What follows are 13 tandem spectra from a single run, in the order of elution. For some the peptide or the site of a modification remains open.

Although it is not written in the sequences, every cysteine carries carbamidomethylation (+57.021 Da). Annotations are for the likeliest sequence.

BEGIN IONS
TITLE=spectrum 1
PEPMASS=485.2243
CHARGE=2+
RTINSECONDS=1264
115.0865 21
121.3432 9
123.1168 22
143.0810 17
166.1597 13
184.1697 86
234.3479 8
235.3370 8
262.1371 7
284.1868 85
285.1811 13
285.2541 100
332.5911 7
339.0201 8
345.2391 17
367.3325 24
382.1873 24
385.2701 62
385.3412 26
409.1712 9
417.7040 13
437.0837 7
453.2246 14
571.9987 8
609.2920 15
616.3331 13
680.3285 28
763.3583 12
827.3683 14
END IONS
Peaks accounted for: 262.1371 = y2; 409.1712 = y3; 609.2920 = y5; 680.3285 = y6; 827.3683 = y7; 143.0810 = b2; 616.3331 = y6-CH4SO; 115.0865 = a2; 453.2246 = p-CH4SO^2
Peptide call: AAM(+15.99)ASLM(+15.99)DK
Confidence: 80%

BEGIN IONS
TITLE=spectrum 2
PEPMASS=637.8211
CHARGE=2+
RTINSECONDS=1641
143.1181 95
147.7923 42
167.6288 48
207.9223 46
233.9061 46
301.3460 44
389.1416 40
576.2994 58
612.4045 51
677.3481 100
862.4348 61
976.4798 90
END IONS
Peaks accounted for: 576.2994 = y6; 677.3481 = y7; 862.4348 = y9; 976.4798 = y10; 143.1181 = a2
Peptide call: GLQNGQTGSVEGK
Confidence: 90%
Molecular formula: C51H87N17O21
Mass error: +1.1 ppm

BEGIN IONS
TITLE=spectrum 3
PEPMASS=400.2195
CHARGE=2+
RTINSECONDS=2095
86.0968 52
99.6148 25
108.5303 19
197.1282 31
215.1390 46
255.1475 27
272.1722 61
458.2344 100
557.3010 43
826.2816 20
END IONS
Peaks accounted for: 272.1722 = y2; 458.2344 = y4; 557.3010 = y5; 255.1475 = y2-NH3; 215.1390 = a2; 86.0968 = imm. L/I
Peptide call: ELVGEPR
Confidence: 80%

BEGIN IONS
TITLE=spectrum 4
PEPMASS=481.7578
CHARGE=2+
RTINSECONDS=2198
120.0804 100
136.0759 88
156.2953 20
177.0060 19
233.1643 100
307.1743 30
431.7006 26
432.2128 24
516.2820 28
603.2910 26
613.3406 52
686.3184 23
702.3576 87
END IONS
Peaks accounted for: 432.2128 = y4; 603.2910 = y6; 702.3576 = b7; 233.1643 = a2; 120.0804 = imm. F
Peptide call: FIVGNNGNK
Confidence: 65%

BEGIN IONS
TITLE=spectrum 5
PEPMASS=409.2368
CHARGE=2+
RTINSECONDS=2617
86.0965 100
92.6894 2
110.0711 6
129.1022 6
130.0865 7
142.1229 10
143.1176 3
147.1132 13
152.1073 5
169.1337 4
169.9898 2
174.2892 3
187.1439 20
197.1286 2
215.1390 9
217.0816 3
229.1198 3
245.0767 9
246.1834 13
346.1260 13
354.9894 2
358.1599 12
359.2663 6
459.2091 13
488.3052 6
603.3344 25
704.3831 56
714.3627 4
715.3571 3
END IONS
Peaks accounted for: 147.1132 = y1; 246.1834 = y2; 359.2663 = y3; 488.3052 = y4; 603.3344 = y5; 704.3831 = y6; 215.1390 = b2; 459.2091 = b4; 129.1022 = y1-H2O; 130.0865 = y1-NH3; 197.1286 = b2-H2O; 187.1439 = a2; 217.0816 = int TD; 245.0767 = int DE; 346.1260 = int TDE; 358.1599 = int DEL; 86.0965 = imm. L/I
Peptide call: LTDELVK
Confidence: 95%
Molecular formula: C36H64N8O13
Mass error: -0.3 ppm

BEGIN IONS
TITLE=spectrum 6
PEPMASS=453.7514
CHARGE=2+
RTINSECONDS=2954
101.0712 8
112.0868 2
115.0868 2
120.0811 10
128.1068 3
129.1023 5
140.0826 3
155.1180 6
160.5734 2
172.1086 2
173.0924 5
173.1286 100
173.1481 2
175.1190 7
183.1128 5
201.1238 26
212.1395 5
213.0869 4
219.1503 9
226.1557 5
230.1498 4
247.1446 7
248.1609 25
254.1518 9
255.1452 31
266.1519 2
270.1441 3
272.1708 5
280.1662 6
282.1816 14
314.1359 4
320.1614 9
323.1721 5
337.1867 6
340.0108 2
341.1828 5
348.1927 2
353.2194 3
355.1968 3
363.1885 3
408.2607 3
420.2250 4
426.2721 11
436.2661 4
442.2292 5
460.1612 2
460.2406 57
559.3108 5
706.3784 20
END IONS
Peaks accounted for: 248.1609 = y2; 363.1885 = y3; 460.2406 = y4; 559.3108 = y5; 706.3784 = y6; 201.1238 = b2; 348.1927 = b3; 129.1023 = y1-H2O; 230.1498 = y2-H2O; 442.2292 = y4-H2O; 183.1128 = b2-H2O; 173.1286 = a2; 213.0869 = int PD; 219.1503 = int VF-CO; 247.1446 = int VF; 314.1359 = int PDT; 120.0811 = imm. F
Peptide call: TVFVPDTK
Confidence: 90%
Molecular formula: C42H67N9O13
Mass error: +2.7 ppm

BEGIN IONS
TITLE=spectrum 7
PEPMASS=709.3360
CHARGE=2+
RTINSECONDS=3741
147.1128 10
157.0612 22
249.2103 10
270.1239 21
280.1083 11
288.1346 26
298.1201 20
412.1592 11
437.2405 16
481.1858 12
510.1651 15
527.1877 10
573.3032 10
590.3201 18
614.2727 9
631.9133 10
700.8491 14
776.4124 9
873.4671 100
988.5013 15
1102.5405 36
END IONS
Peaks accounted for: 147.1128 = y1; 590.3201 = y5; 776.4124 = y7; 873.4671 = y8; 437.2405 = y8^2; 988.5013 = y9; 1102.5405 = y10; 298.1201 = b2-H2O; 412.1592 = b3-H2O; 527.1877 = b4-H2O; 288.1346 = a2
Peptide call: EWNDPSVQSDIK
Confidence: 98%
Molecular formula: C61H92N16O23
Mass error: +3.8 ppm

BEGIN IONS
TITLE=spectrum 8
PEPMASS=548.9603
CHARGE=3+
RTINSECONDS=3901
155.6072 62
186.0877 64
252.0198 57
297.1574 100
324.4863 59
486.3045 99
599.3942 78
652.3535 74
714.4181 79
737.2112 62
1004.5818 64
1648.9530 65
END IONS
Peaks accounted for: 486.3045 = y4; 599.3942 = y5; 714.4181 = y6; 652.3535 = y11^2; 186.0877 = b2
Peptide call: ANGVNSFQIDLPNKK
Confidence: 90%
Molecular formula: C72H117N21O23
Mass error: -2.5 ppm

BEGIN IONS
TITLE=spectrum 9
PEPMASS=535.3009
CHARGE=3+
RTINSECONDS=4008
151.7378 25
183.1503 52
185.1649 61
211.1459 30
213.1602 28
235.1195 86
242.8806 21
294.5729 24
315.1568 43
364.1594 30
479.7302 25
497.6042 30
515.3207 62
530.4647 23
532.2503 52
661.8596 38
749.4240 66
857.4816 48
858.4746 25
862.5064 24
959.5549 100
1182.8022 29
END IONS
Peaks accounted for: 515.3207 = y5; 749.4240 = y7; 862.5064 = y8; 959.5549 = y9; 661.8596 = y12^2; 497.6042 = y14^3; 211.1459 = b2; 183.1503 = a2; 235.1195 = int PH; 532.2503 = int PAPHE
Peptide call: LPAPHEPLFSPTVAK
Confidence: 90%
Molecular formula: C76H118N18O20
Mass error: +2.4 ppm

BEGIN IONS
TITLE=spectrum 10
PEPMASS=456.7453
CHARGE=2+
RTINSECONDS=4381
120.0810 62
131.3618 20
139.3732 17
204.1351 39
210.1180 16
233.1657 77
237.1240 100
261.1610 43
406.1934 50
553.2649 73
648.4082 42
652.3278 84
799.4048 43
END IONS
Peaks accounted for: 204.1351 = y2; 406.1934 = y4; 553.2649 = y5; 652.3278 = y6; 799.4048 = y7; 261.1610 = b2; 233.1657 = a2; 120.0810 = imm. F
Peptide call: IFVFSDGK
Confidence: 95%
Molecular formula: C44H65N9O12
Mass error: +0.9 ppm

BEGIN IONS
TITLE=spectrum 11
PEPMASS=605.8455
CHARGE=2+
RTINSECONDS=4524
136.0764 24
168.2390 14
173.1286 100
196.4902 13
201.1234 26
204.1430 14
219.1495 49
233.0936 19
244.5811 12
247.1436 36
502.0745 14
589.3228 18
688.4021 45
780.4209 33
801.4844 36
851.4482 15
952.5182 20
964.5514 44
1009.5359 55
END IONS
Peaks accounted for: 589.3228 = y6; 688.4021 = y7; 801.4844 = y8; 964.5514 = y9; 247.1436 = b2; 780.4209 = b7; 219.1495 = a2; 136.0764 = imm. Y
Peptide call: VFYIVGTGVQK
Confidence: 95%
Molecular formula: C58H91N13O15
Mass error: +0.6 ppm

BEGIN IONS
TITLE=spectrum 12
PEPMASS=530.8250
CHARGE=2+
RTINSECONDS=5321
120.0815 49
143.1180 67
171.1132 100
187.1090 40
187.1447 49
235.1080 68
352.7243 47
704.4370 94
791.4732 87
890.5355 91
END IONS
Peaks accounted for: 704.4370 = y6; 352.7243 = y6^2; 791.4732 = y7; 890.5355 = y8; 171.1132 = b2; 143.1180 = a2; 187.1090 = int VS; 120.0815 = imm. F
Peptide call: VAVSPISIFK
Confidence: 80%

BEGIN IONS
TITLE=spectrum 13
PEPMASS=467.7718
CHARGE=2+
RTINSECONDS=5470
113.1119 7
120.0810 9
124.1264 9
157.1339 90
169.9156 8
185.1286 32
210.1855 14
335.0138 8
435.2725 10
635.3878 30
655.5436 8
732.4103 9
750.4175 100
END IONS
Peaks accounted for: 435.2725 = y3; 635.3878 = y5; 750.4175 = y6; 185.1286 = b2; 732.4103 = y6-H2O; 157.1339 = a2; 120.0810 = imm. F
Peptide call: ALDSLFLR
Confidence: 75%

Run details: The study's record names Ramazzottius varieornatus and Hypsibius exemplaris. Sample details: material: storage cells; treatment: starved 48 h. Digestion enzyme: trypsin. Run on Orbitrap Exploris 480, fragmented with HCD.